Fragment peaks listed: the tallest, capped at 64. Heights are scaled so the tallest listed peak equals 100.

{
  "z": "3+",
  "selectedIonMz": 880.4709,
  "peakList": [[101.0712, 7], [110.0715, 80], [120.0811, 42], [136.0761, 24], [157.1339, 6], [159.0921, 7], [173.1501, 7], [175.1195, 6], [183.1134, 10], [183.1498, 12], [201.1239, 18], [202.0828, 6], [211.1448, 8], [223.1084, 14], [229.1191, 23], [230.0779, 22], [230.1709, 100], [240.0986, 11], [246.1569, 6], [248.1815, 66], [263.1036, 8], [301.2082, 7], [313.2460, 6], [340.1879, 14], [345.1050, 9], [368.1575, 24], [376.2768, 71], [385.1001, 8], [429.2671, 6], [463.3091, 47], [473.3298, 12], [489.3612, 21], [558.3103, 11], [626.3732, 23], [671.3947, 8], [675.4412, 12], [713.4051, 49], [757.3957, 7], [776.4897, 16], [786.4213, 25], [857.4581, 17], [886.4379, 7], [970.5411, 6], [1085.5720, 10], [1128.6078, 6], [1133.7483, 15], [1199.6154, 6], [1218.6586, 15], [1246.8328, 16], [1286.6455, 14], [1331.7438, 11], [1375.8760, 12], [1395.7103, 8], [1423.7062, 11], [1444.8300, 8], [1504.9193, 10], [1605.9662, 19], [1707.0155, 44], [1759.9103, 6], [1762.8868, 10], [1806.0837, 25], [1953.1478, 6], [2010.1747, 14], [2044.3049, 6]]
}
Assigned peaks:
376.2768 → y1
489.3612 → y2
675.4412 → y3
776.4897 → y4
1133.7483 → y5
1246.8328 → y6
1375.8760 → y7
1504.9193 → y8
1605.9662 → y9
1707.0155 → y10
1806.0837 → y11
1953.1478 → y12
2010.1747 → y13
229.1191 → b2
201.1239 → a2
230.0779 → internal-GDG
345.1050 → internal-DND
120.0811 → imm(F)
159.0921 → imm(W)
230.1709 → whole tag
Candidates, best first:
#1 IDNDGDGFVTTEELK[TMT6plex]TWIK[TMT6plex] (confidence 99%)
Modifications: a TMT 6/10/11-plex tag on K15 and a TMT 6/10/11-plex tag on K19
Explained intensity: 43%
Bonds covered: 14 of 18
Source protein: Reticulocalbin-1 (RCN1, Q15293)
Observed mass: 2638.391 Da

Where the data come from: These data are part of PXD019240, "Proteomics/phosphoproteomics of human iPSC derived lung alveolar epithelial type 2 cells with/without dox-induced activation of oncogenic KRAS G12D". Sample: Homo sapiens. The sample: strain: iPSC line with NKX2-1 GFP and SFTPC tdTomato reporters; material: iPSC-derived alveolar epithelial type 2 cells; genotype: doxycycline-inducible KRAS G12D in AAVS1; extract: whole proteome; tmt mix: doxycycline vs vehicle. Enzymatic digestion was performed using trypsin. Recorded on Q Exactive HF-X. Peaks come from MaxQuant's processed lists, in which most multiply charged fragments are given as 1+.